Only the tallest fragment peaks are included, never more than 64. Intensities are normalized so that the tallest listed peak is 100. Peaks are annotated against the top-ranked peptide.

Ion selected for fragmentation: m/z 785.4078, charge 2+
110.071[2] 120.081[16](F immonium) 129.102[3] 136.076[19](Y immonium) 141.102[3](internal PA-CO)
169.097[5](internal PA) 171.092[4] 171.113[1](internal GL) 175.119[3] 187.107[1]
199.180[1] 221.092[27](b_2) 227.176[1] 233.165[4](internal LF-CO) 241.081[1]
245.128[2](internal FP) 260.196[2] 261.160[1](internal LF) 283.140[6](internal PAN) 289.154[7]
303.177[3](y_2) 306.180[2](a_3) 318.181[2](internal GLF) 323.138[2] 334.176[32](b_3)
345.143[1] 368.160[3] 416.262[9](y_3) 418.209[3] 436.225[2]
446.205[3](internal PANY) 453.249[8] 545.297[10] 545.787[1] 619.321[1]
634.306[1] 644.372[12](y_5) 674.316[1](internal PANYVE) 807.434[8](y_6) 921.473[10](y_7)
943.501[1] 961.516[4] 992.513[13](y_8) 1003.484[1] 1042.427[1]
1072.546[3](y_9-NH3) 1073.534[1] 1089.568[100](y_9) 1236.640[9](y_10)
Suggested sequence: YGLFPANYVELRQ
Posterior probability: 99%
Next best: -
PTMs: none
Chemical formula: C74H108N18O20
Precursor mass error: +1.5 ppm
Matched intensity: 81%
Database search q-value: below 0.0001
Protein: Src substrate cortactin (Cttn, Q60598)
Taxon: Mus musculus
Precursor neutral mass: 1568.801 Da
Stretches of unproven order: Y1-G2, V9-E10, R12-Q13

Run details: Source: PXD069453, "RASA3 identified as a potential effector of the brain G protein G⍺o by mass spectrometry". The sample is from Mus musculus. Conditions of this sample: material: whole brain lysate immunoprecipitate; treatment: anti-Gαo IP, GDP; dose: 100 µM nucleotide; extract: gel plug in-gel tryptic digest. Peptides were generated by digestion with trypsin. Run on Q Exactive Plus.